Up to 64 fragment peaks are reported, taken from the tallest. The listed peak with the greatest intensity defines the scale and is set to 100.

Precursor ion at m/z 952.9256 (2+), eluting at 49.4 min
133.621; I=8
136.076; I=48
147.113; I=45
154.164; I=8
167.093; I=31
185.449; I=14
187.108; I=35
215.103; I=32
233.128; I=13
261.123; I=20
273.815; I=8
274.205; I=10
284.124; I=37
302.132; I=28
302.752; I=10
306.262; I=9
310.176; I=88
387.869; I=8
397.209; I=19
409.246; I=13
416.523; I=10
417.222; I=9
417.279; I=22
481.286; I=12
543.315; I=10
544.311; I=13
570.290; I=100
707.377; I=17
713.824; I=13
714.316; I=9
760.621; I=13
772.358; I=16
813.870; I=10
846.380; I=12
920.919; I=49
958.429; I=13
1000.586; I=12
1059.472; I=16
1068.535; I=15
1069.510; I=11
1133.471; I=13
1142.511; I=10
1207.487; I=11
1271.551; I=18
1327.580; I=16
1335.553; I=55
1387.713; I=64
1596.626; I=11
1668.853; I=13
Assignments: 147.113 y(1) +K, 310.176 y(2) +Y, 570.290 y(4) +PY, 846.380 y(6) +M(ox)E, 1133.471 y(9) +ADT, 1327.580 y(10) +H(cam), 215.103 b(2) +DV, 302.132 b(3) +S, 772.358 b(6) +IYH(cam), 958.429 b(8) +AD, 1059.472 b(9) +T, 1335.553 b(11) +M(ox)E, 284.124 b(3)-H2O, 397.209 b(4)-H2O, 1142.511 b(10)-CH4SO, 1271.551 b(11)-CH4SO, 187.108 a(2), 920.919 parent-CH4SO++, 233.128 PY-CO internal, 261.123 PY internal, 136.076 immonium Y
Best hit: DVSIYH(cam)ADTM(ox)EPYYK
Estimated confidence: 90%
Modified residues: carbamidomethylation on H6 and oxidation on M10
Precursor neutral mass: 1903.837 Da

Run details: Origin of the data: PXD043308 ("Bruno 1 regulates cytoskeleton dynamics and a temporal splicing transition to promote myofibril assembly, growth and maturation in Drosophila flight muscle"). Material from Drosophila melanogaster was analysed. Conditions of this sample: material: flight muscle. Protein digestion was performed with trypsin. Instrument: Q Exactive HF, HCD.